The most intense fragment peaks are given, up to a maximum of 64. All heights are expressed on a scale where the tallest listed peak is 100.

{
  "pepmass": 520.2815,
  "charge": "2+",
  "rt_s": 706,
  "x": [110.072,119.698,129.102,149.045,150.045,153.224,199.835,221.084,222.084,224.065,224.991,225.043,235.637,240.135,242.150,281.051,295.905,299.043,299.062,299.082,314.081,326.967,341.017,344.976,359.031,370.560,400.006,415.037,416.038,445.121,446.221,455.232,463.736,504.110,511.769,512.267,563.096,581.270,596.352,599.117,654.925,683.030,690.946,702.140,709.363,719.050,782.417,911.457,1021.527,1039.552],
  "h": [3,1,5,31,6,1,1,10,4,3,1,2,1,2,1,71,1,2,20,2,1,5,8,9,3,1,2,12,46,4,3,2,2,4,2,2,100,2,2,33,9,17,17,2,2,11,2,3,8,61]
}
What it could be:
  KEADHKAQL - probable
Formula: C44H74N14O15; Explained intensity: 15%; Cleavages seen: 5 of 8; Order not shown by the fragments: A3-D4, A7-L9
Labelled peaks: 110.072 immonium H, 240.135 b2-18, 242.150 y2-18, 446.221 b8-17(2+), 511.769 precursor-17(2+), 581.270 b5, 596.352 y5, 709.363 b6, 782.417 y7, 911.457 y8, 1039.552 precursor

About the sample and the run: The biological material was derived from Homo sapiens. Conditions of this sample: material: primary tumor tissue (large intestine); clinical group: colorectal adenocarcinoma; extract: HLA class I peptides (W6/32 immunoprecipitation). The spectra come from peptides that were not subjected to protease digestion. Run on Orbitrap Ascend.